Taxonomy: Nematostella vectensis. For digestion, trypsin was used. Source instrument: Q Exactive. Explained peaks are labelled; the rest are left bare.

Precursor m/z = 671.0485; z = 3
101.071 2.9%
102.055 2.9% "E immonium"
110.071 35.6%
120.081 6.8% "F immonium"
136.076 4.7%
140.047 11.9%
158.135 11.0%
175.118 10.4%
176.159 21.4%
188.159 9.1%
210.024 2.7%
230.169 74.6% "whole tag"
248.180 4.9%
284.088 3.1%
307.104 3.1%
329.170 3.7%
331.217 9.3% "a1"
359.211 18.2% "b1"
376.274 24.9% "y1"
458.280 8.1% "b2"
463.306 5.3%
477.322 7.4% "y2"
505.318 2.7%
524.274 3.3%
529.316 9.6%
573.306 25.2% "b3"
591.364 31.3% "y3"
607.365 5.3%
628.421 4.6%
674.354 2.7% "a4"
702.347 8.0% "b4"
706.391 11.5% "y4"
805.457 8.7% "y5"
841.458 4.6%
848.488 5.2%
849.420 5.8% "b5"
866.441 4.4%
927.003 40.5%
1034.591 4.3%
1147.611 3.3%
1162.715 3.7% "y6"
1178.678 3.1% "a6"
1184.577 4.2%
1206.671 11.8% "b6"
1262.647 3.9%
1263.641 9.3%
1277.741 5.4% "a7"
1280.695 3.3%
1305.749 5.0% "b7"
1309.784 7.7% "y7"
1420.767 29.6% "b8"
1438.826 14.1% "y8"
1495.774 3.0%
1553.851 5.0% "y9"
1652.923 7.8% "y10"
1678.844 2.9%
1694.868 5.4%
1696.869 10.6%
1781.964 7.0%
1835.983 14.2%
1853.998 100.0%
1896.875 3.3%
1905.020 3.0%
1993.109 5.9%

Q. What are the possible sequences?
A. (+229.16)-EVDEFK(+229.16)VDNTK(+229.16) - 0.99

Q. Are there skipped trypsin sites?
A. Missed sites: 1, after K6.